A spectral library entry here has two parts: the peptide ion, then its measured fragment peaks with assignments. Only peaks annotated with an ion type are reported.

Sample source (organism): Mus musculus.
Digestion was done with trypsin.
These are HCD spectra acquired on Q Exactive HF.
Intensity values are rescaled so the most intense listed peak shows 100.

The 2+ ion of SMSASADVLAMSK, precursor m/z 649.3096
-----
191.09 <100> [a2]
230.11 <63> [internal ASA]
129.10 <54> [y1-H2O]
219.08 <52> [b2]
436.22 <33> [y4]
1079.54 <32> [y11]
921.47 <30> [y9]
288.10 <30> [b3-H2O]
234.15 <28> [y2]
365.19 <23> [y3]
147.11 <23> [y1]
549.31 <21> [y5]
763.40 <18> [y7]
130.09 <17> [y1-NH3]
306.11 <16> [b3]
834.44 <14> [y8]
992.51 <11> [y10]
399.23 <10> [internal ADVL]
359.14 <10> [b4-H2O]
212.10 <9> [internal ASA-H2O]
228.10 <8> [internal SAS-H2O]
274.10 <8> [internal SAD]
216.13 <7> [y2-H2O]
246.11 <7> [internal SAS]
373.17 <6> [internal SADV]
-----
Confidence: 99%

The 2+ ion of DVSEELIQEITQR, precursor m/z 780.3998
-----
187.11 <100> [a2]
774.41 <80> [y6]
887.50 <62> [y7]
404.23 <59> [y3]
346.12 <46> [internal SEE]
175.12 <38> [y1]
1000.58 <36> [y8]
646.35 <35> [y5]
215.10 <34> [b2]
517.31 <31> [y4]
1129.62 <22> [y9]
284.12 <19> [b3-H2O]
459.21 <18> [internal SEEL]
757.39 <17> [y6-NH3]
303.18 <16> [y2]
560.22 <14> [b5]
1345.70 <14> [y11]
413.16 <12> [b4-H2O]
328.11 <12> [internal SEE-H2O]
673.30 <11> [b6]
302.13 <10> [b3]
756.40 <10> [y6-H2O]
371.19 <8> [internal IQE]
387.20 <7> [y3-NH3]
1258.66 <7> [y10]
542.21 <6> [b5-H2O]
-----
Confidence: 99%